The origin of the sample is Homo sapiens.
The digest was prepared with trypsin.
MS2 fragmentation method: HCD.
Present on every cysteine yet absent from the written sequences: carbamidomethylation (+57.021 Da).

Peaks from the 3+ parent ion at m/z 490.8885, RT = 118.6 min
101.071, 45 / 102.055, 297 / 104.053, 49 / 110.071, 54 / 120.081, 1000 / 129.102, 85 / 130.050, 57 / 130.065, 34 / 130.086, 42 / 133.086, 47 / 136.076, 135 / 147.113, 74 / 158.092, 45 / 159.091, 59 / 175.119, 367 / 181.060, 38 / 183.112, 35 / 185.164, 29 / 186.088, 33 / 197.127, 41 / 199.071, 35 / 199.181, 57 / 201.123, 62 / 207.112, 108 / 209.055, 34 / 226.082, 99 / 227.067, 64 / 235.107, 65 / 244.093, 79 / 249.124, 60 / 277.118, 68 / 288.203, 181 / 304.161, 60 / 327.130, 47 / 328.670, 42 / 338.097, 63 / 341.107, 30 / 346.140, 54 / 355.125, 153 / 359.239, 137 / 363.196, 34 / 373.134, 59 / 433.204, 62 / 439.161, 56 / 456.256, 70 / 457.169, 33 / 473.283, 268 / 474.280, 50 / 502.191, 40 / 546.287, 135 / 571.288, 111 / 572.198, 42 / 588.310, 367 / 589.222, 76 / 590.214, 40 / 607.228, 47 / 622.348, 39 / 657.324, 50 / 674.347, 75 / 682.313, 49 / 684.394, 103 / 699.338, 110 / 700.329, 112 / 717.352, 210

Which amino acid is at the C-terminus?
R, that is, arginine.

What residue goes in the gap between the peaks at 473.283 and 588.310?
The spacing comes out at 115.027. That corresponds to aspartate (D), residue mass 115.027.

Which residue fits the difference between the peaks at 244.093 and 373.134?
A difference of 129.041 is observed; it matches glutamate (E), residue mass 129.043.

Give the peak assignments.
175.119 y1, 288.203 y2, 359.239 y3, 473.283 y4, 588.310 y5, 717.352 y6, 244.093 b2, 373.134 b3, 158.092 y1-NH3, 456.256 y4-NH3, 571.288 y5-NH3, 699.338 y6-H2O, 700.329 y6-NH3, 226.082 b2-H2O, 227.067 b2-NH3, 355.125 b3-H2O, 502.191 b4-H2O, 589.222 b5-H2O, 590.214 b5-NH3, 102.055 a1, 186.088 NA internal, 207.112 FS-CO internal, 235.107 FS internal, 249.124 EF-CO internal, 277.118 EF internal, 120.081 imm(F)

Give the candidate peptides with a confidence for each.
- ENEFSFEDNAIR - confident

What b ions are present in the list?
b2 and b3.

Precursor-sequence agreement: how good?
That is an error of +0.9 ppm, since the calculated m/z is 490.8880.

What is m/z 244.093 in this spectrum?
The peak at m/z 244.093 is b2: the first 2 residues (EN), charge 1+.

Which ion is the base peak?
m/z 120.081 corresponds to imm(F), i.e. the immonium ion of phenylalanine.